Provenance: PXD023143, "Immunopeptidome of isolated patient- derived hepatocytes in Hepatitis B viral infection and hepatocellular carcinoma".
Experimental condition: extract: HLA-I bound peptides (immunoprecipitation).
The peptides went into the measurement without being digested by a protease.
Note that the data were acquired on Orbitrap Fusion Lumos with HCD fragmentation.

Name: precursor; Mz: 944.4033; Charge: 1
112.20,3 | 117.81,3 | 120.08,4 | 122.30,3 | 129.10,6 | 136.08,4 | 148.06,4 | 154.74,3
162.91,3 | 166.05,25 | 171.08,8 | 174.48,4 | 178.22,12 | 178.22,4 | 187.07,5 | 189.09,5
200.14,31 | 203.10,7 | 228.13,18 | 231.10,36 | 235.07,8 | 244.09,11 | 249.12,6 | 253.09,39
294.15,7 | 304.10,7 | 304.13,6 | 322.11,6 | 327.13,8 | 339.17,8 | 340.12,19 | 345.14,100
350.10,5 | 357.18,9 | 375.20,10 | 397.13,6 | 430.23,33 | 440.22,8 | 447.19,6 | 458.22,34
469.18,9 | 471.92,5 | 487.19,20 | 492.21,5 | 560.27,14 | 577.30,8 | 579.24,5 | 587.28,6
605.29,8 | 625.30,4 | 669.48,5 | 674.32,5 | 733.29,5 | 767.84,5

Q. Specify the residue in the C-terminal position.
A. Methionine [M].

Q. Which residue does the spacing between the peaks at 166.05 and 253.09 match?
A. The step is 87.04; serine (S) has residue mass 87.03 and matches it.

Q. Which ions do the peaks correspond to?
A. 166.05 is y1+ +M[Oxidation], 253.09 is y2+ +S, 340.12 is y3+ +S, 487.19 is y4+ +F, 231.10 is b2+ +TE, 345.14 is b3+ +N, 458.22 is b4+ +I, 605.29 is b5+ +F, 189.09 is y2-CH4SO+, 235.07 is y2-H2O+, 322.11 is y3-H2O+, 469.18 is y4-H2O+, 440.22 is b4-H2O+, 587.28 is b5-H2O+, 674.32 is b6-H2O+, 203.10 is a2+, 430.23 is a4+, 577.30 is a5+, 200.14 is int NI-CO, 228.13 is int NI, 244.09 is int EN, 339.17 is int ENI-H2O, 357.18 is int ENI, 375.20 is int NIF, 120.08 is Imm-F

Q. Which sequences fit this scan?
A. TENIFSSM[Oxidation], confident

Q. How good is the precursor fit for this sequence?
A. From the calculated m/z, 944.4030, an error of +0.3 ppm follows.

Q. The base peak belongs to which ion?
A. You are looking at b3+ at m/z 345.14, which corresponds to the first 3 residues (TEN), charge 1+.